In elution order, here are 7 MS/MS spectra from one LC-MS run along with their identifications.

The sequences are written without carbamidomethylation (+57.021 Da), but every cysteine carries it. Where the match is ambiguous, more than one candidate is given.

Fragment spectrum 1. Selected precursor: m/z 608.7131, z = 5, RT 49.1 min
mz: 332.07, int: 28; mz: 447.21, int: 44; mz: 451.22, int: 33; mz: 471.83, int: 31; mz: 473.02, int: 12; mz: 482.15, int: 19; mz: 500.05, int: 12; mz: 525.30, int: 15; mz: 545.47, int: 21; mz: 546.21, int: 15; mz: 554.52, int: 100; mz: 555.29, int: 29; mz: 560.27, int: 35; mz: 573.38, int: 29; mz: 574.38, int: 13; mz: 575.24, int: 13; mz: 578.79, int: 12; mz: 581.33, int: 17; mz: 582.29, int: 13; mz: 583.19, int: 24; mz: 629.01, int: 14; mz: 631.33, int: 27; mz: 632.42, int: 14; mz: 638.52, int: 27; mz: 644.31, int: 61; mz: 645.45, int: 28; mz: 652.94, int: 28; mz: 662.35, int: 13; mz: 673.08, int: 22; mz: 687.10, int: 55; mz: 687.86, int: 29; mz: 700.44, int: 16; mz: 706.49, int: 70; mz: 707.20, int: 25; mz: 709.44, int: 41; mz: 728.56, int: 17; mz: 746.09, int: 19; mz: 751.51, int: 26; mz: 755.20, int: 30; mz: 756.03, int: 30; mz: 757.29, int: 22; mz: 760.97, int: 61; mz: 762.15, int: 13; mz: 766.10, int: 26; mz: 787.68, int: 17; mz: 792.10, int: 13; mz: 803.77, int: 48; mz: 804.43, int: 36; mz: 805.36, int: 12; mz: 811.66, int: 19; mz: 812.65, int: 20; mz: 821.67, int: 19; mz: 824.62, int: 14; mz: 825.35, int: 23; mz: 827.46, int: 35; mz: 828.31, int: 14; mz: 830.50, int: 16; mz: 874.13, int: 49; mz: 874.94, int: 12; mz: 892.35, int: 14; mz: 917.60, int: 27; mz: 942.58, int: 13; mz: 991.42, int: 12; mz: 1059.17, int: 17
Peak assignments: 332.07 (y3 +GKK), 447.21 (y4 +D), 560.27 (y5 +I), 631.33 (y6 +A), 652.94 (y11^2), 709.44 (y12^2 +I), 766.10 (y13^2 +I), 830.50 (y14^2 +E), 874.13 (y15^2 +S), 917.60 (y16^2 +S), 525.30 (b5), 662.35 (b6 +H), 554.52 (b10^2), 1059.17 (b19^2), 706.49 (b19^3), 760.97 (b20^3 +Y), 803.77 (b21^3 +E), 827.46 (b22^3 +A), 644.31 (b6-H2O), 632.42 (y6 13C), 645.45 (b6-H2O 13C)
Assignment: RVVGLHQTTDVSSEIIHDEYEAIDGKK
Conf.: high
Chemical formula: C131H211N37O46; Intensity explained: 47%; Backbone bonds with an ion: 15 of 26

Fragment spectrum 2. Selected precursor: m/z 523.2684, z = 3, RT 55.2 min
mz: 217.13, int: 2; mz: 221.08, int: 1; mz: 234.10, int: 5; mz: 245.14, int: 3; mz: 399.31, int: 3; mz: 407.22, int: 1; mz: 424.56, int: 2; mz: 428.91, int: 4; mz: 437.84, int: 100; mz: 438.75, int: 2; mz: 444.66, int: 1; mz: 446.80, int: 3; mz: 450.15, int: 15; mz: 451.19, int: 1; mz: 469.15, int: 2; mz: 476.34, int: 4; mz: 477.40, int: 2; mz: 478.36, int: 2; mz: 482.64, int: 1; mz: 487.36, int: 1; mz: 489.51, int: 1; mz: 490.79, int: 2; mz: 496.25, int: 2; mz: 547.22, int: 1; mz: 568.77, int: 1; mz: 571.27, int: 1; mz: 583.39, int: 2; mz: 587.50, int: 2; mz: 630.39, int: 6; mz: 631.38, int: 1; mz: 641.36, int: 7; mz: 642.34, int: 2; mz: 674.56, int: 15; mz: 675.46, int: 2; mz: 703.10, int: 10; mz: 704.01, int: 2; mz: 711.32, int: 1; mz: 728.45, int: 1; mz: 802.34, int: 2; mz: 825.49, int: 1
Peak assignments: 674.56 (y11^2), 450.15 (y11^3), 703.10 (y12^2 +G)
Assignment: YGPNDPVELWLHK
Conf.: fairly high
Chemical formula: C74H106N18O20; Intensity explained: 18%; Backbone bonds with an ion: 2 of 12; From protein: RNA cytidine acetyltransferase (TCDM_05153, V5BJF5); Location: 490-502

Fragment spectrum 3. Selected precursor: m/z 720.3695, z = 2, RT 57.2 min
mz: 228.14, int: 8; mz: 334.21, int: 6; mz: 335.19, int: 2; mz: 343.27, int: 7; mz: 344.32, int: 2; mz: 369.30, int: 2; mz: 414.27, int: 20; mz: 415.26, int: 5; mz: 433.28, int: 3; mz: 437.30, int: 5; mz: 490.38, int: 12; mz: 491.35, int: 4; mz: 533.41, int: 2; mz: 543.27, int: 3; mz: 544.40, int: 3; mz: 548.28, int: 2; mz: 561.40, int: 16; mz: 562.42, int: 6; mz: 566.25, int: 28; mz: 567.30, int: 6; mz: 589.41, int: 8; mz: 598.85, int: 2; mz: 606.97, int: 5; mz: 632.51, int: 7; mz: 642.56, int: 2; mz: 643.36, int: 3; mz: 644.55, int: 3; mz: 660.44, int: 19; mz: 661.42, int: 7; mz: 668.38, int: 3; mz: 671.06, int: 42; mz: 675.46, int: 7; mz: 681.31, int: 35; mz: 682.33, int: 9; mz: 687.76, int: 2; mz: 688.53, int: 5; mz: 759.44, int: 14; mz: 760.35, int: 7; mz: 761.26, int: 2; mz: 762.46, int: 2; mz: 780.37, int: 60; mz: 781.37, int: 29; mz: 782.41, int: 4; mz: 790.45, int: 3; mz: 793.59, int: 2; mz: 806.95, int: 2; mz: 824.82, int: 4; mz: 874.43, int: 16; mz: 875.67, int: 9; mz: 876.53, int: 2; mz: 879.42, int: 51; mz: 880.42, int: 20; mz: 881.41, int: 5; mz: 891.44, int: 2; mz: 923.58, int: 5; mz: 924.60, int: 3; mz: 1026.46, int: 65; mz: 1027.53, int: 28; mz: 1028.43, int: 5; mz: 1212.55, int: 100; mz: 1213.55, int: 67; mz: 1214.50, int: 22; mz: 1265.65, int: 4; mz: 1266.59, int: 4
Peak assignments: 437.30 (y3 +FDR), 566.25 (y4 +E), 681.31 (y5 +D), 780.37 (y6 +V), 879.42 (y7 +V), 1026.46 (y8 +F), 1212.55 (y9 +W), 606.97 (y9^2), 671.06 (y10^2 +K), 228.14 (b2 +VK), 414.27 (b3 +W), 561.40 (b4 +F), 660.44 (b5 +V), 759.44 (b6 +V), 874.43 (b7 +D), 1265.65 (b10 +EFD), 548.28 (y4-H2O), 543.27 (b4-H2O), 643.36 (b5-NH3), 533.41 (a4), 415.26 (b3 13C), 562.42 (b4 13C), 567.30 (y4 13C), 661.42 (b5 13C), 682.33 (y5 13C), 760.35 (b6 13C), 781.37 (y6 13C), 880.42 (y7 13C), 1027.53 (y8 13C), 1213.55 (y9 13C), 1266.59 (b10 13C)
Assignment: VKWFVVDEFDR
Conf.: high
Chemical formula: C69H98N16O18; Intensity explained: 82%; Backbone bonds with an ion: 9 of 10; From protein: RNA helicase (TCDM_04204, V5B1V6); Location: 186-196

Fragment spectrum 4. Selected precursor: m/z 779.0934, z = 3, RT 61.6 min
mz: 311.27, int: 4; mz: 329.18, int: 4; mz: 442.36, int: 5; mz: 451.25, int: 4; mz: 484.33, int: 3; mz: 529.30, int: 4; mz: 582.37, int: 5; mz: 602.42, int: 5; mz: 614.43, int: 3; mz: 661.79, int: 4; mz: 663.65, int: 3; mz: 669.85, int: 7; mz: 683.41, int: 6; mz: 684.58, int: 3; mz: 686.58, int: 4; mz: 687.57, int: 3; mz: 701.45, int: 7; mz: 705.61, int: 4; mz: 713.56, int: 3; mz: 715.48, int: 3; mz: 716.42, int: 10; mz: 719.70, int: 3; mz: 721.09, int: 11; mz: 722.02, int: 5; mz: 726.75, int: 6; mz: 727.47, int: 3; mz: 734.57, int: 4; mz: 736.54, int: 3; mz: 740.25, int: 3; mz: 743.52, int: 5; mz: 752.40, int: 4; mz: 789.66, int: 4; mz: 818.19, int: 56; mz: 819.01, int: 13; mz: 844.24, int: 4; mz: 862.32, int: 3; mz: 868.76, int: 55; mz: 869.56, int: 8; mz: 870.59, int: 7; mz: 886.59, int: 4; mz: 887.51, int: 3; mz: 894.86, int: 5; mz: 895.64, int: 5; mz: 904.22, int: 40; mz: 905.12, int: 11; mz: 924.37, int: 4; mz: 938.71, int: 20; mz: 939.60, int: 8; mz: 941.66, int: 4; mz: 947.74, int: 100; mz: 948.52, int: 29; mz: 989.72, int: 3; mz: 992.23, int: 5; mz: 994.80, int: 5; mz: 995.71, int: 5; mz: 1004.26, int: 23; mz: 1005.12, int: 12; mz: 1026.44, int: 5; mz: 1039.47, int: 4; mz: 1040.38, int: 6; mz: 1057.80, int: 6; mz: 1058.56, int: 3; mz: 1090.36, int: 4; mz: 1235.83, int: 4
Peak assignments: 789.66 (y14^2), 818.19 (y15^2 +G), 868.76 (y16^2 +T), 904.22 (y17^2 +A), 947.74 (y18^2 +S), 1004.26 (y19^2 +I), 329.18 (b4), 442.36 (b5 +I), 529.30 (b6 +S), 701.45 (b8 +AT), 938.71 (y18-H2O^2), 721.09 (y21-H2O^3), 311.27 (b4-H2O), 582.37 (b7-H2O), 683.41 (b8-H2O), 684.58 (b8-H2O 13C)
Assignment: GVTAISATGNQISDFAFLGPLKK
Conf.: fairly high
Chemical formula: C106H171N27O32; Intensity explained: 57%; Backbone bonds with an ion: 6 of 22; From protein: MEX67-like NTF2-like domain-containing protein (TCDM_04475, V5BQG4); Location: 167-189

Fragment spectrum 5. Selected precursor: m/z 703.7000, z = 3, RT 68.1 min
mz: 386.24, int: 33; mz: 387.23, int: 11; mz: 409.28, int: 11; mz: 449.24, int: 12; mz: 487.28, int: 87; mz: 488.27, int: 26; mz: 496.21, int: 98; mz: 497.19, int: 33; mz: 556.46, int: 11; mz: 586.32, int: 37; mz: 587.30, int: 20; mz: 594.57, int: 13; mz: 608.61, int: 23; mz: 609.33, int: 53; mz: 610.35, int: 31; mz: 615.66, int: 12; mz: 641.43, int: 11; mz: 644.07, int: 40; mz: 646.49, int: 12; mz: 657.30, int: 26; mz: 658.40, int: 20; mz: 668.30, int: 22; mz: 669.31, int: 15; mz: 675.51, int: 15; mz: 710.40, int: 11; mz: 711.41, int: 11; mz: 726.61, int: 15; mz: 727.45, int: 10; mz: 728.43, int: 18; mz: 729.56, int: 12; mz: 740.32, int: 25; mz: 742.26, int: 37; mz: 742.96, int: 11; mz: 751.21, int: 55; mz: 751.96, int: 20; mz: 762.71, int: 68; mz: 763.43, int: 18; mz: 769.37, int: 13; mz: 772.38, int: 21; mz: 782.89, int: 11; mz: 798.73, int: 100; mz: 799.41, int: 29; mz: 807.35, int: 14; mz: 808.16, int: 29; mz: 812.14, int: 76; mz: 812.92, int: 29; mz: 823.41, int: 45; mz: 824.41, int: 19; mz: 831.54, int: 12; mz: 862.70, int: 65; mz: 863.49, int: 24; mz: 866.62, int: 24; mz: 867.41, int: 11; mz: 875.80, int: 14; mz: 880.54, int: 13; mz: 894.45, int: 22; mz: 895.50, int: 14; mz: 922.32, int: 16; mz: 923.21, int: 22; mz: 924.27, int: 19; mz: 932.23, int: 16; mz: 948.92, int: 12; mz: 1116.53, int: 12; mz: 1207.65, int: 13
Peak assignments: 496.21 (y4), 609.33 (y5 +I), 710.40 (y6 +T), 823.41 (y7 +I), 894.45 (y8 +A), 1207.65 (y11 +VDV), 668.30 (y13^2 +AG), 782.89 (y15^2 +ID), 449.24 (b4), 1116.53 (b11), 608.61 (b12^2 +V), 644.07 (b13^2 +A), 751.21 (b15^2 +IT), 807.35 (b16^2 +I), 641.43 (b6-H2O), 798.73 (b16-H2O^2), 497.19 (y4 13C), 824.41 (y7 13C), 895.50 (y8 13C)
Assignment: ITSFPIDAGVDVAITIPHDQ
Conf.: high
Chemical formula: C95H149N23O31; Intensity explained: 36%; Backbone bonds with an ion: 10 of 19; From protein: Small ribosomal subunit protein uS10 (C3747_116g35, A0A2V2WDB1); Location: 98-117

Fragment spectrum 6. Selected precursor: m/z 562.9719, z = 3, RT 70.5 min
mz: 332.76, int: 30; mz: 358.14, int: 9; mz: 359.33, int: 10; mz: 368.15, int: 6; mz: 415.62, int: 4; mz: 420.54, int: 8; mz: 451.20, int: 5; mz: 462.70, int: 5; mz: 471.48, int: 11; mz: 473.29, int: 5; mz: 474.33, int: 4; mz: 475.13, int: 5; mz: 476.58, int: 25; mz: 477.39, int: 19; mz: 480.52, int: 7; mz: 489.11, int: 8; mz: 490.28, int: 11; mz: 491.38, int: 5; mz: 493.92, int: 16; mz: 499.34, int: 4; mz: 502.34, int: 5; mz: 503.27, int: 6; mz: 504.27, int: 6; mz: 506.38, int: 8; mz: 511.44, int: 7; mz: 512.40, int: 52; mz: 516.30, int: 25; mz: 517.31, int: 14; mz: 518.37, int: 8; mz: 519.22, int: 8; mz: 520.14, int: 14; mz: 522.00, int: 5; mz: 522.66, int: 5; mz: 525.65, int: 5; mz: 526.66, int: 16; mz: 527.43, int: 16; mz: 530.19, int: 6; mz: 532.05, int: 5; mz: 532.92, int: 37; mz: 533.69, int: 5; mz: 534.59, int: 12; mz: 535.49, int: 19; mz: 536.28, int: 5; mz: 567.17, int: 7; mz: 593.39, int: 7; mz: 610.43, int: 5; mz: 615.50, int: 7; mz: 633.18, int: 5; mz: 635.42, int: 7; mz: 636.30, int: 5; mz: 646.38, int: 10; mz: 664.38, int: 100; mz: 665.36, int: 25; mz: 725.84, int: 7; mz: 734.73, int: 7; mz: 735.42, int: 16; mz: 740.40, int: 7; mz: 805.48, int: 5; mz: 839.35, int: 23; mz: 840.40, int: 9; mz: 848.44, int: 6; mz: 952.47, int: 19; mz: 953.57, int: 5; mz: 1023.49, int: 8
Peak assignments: 567.17 (y4), 664.38 (y5 +P), 332.76 (y5^2), 735.42 (y6 +A), 848.44 (y7 +L), 593.39 (b5), 740.40 (b6 +F), 839.35 (b7 +V), 952.47 (b8 +L), 476.58 (b8^2), 1023.49 (b9 +A), 512.40 (b9^2), 646.38 (y5-H2O), 665.36 (y5 13C), 840.40 (b7 13C), 953.57 (b8 13C)
Assignment: AFFQVFVLAPTQYR
Conf.: high
Chemical formula: C83H119N19O19; Intensity explained: 45%; Backbone bonds with an ion: 6 of 13

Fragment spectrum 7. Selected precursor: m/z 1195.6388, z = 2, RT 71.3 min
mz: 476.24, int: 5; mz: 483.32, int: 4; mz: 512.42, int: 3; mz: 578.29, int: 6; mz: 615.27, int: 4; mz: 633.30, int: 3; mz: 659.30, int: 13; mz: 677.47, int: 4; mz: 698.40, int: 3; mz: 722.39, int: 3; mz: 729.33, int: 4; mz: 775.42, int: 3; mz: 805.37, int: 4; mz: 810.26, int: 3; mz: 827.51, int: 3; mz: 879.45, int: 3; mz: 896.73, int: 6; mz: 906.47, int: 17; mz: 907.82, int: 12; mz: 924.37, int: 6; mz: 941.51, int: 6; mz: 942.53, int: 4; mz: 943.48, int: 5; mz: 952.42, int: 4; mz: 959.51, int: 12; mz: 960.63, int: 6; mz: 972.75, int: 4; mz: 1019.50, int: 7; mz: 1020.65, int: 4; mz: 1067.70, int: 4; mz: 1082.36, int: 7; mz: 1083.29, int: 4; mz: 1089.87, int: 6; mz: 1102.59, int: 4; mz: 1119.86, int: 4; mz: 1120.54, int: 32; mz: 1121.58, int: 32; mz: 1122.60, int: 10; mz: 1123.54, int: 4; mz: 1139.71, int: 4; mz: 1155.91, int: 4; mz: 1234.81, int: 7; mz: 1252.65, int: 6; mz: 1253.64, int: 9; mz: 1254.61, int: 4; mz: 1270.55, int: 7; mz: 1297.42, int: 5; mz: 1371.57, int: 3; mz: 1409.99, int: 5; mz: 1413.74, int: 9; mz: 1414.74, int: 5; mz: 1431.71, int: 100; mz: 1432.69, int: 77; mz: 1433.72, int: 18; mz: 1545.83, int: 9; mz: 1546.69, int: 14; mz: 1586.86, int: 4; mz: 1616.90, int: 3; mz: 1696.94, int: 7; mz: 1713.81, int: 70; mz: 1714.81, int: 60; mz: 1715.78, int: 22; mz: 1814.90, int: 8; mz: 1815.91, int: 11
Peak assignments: 476.24 (y4), 805.37 (y7 +DLT), 906.47 (y8 +T), 1019.50 (y9 +L), 1120.54 (y10 +T), 1431.71 (y13 +PTL), 1545.83 (y14 +N), 1616.90 (y15 +A), 1713.81 (y16 +P), 1814.90 (y17 +T), 907.82 (y17^2), 677.47 (b6), 959.51 (b9 +PAN), 1270.55 (b12 +PTL), 1371.57 (b13 +T), 1102.59 (y10-H2O), 1413.74 (y13-H2O), 1696.94 (y16-NH3), 659.30 (b6-H2O), 827.51 (b8-H2O), 941.51 (b9-H2O), 1252.65 (b12-H2O), 1253.64 (b12-NH3), 960.63 (b9 13C), 1020.65 (y9 13C), 1254.61 (b12-NH3 13C), 1432.69 (y13 13C), 1714.81 (y16 13C)
Assignment: LVFSETPANPTLTLTDLTELSK
Conf.: high
Chemical formula: C107H176N24O37; Intensity explained: 68%; Backbone bonds with an ion: 10 of 21; From protein: plant cystathionine gamma-synthase (TCDM_00169, V5DUQ5); Location: 162-183

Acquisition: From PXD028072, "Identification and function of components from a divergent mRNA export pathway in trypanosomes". Source species: Trypanosoma cruzi Dm28c. Experimental condition: strain: Dm28c; treatment: pull-down bait TcSub2. The protein sample was treated with trypsin for digestion. For these measurements the instrument was LTQ Orbitrap XL ETD. Fragments were measured at unit resolution, so match them within 0.5 m/z.